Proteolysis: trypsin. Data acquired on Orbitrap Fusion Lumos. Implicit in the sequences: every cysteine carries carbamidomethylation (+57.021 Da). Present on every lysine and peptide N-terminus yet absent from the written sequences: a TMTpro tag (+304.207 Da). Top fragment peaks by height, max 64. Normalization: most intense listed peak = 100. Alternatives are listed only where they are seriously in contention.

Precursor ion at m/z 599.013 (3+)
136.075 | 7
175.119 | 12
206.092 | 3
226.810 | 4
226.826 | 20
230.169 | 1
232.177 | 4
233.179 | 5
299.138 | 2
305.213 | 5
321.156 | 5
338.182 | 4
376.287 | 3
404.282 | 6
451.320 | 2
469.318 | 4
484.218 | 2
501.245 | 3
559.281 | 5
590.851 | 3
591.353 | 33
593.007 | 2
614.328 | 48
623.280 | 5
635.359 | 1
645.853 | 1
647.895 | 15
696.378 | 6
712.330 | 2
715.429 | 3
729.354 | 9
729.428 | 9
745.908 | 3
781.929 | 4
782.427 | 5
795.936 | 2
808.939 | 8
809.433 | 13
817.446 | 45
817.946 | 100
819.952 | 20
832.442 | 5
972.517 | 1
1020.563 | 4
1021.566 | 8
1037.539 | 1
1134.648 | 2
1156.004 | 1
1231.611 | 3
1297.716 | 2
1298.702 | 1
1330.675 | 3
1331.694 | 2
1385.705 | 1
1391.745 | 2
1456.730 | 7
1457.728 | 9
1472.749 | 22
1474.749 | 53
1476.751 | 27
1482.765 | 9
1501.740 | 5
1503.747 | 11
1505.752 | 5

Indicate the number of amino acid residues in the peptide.
9 residues.

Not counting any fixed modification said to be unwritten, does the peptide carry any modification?
No modifications to list.

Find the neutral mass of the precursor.
First m/z − 1.00728, then × 3: 1794.017 Da.

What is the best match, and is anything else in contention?
VTKEDLYYR (confidence 0.99)

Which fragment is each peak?
175.119 (y1+); 338.182 (y2+); 501.245 (y3+); 614.328 (y4+); 729.354 (y5+); 645.853 (y7++); 1391.745 (y8+); 696.378 (y8++); 404.282 (b1+); 469.318 (b3++); 591.353 (b5++); 647.895 (b6++); 729.428 (b7++); 321.156 (y2-NH3+); 484.218 (y3-NH3+); 712.330 (y5-NH3+); 376.287 (a1+); 593.007 (prec-H2O+++); 136.075 (Y immonium); 305.213 (tag ion)

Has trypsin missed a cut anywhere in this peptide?
Missed cleavage count: 1; located after K3.

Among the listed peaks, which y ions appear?
y1, y2, y3, y4, y5, y7 and y8.

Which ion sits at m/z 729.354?
That's y5+ at m/z 729.354, in other words the last 5 residues (DLYYR), charge 1+.